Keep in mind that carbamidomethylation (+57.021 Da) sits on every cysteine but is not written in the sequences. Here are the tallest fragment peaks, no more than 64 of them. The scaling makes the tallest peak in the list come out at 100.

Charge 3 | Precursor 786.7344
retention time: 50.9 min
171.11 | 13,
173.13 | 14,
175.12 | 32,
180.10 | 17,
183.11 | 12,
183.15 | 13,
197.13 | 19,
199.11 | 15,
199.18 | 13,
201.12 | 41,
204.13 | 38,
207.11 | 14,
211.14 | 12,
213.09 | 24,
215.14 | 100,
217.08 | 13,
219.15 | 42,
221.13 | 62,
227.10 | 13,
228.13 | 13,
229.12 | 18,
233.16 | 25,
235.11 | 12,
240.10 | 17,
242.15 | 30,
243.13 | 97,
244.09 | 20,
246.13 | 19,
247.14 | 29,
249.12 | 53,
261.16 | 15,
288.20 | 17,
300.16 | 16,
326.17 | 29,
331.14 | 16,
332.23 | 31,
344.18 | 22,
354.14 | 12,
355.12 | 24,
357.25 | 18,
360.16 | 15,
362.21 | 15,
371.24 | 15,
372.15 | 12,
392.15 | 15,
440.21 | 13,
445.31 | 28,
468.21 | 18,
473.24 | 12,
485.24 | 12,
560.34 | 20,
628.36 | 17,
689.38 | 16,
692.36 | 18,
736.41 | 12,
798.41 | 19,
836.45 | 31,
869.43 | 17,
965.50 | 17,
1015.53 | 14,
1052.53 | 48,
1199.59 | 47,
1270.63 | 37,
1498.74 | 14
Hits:
1) IETFLQQDLAFSEFEDLKGK (high)
PTMs: none | Chemical formula: C108H164N24O35 | Precursor mass error: +1.0 ppm | Bond coverage: 14 of 19 | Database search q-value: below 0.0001 | Protein match: ATP-dependent RNA helicase (VSAL_II0657, B6ERS7) | Position in protein: 366-385 | Observed mass: 2357.181 Da
Labelled peaks: 204.13 = y2; 332.23 = y3; 445.31 = y4; 560.34 = y5; 689.38 = y6; 836.45 = y7; 965.50 = y8; 1052.53 = y9; 1199.59 = y10; 1270.63 = y11; 692.36 = y12++; 1498.74 = y13; 243.13 = b2; 344.18 = b3; 326.17 = b3-H2O; 473.24 = b4-H2O; 215.14 = a2; 201.12 = DL-CO internal; 207.11 = FS-CO internal; 217.08 = SE internal; 221.13 = TF-CO internal; 229.12 = DL internal; 233.16 = FL-CO internal; 235.11 = FS internal; 242.15 = LQ internal; 244.09 = QD internal; 249.12 = TF internal; 261.16 = FL internal; 300.16 = DLA internal; 362.21 = TFL internal; 372.15 = QQD internal; 392.15 = FED internal; 485.24 = LQQD internal

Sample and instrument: The sample derives from Aliivibrio salmonicida LFI1238. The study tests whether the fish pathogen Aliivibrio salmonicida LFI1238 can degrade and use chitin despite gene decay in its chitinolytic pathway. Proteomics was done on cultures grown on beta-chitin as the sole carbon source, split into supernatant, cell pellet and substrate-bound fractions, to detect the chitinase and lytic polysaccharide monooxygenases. Conditions of this sample: strain: LFI1238; medium: minimal medium with 1% beta-chitin as sole carbon source; time: mid-exponential phase. Protease used: trypsin. Spectra were acquired by HCD fragmentation; the instrument was Q Exactive.